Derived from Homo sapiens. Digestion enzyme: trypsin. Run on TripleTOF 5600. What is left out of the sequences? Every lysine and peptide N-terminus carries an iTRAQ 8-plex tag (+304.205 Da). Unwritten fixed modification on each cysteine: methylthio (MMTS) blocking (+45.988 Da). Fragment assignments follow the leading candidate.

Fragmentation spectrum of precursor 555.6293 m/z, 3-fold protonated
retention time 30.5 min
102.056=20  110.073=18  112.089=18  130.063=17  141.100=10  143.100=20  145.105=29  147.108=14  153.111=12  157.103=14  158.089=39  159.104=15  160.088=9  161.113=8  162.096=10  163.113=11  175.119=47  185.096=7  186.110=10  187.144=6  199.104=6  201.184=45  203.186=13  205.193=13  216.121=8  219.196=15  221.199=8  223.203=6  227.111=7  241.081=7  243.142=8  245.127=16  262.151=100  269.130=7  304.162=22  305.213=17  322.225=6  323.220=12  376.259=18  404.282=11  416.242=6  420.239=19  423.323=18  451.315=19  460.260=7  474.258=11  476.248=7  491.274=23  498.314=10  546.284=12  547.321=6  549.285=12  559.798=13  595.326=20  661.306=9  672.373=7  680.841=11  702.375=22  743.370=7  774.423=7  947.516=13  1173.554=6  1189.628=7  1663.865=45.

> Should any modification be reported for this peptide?
No, nothing to report.

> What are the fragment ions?
imm(E) = 102.06; imm(R-NH3) = 112.09; y1 = 175.12; y2-NH3 = 245.13; y2 = 262.15; tag ion = 305.21; b1 = 404.28; b5++ = 474.26; y4 = 476.25; b7++ = 595.33; b9++ = 702.38; b5 = 947.52; b7 = 1189.63

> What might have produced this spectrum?
VREEEIEVDSR
Estimated probability: 99%

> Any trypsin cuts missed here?
1 in total, after R2.

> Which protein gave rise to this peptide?
Nucleolar and coiled-body phosphoprotein 1 (NOLC1, Q14978), residues 628 to 638.

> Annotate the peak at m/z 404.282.
Ion b1 is the peak at m/z 404.282: the first residue (V), charge 1+.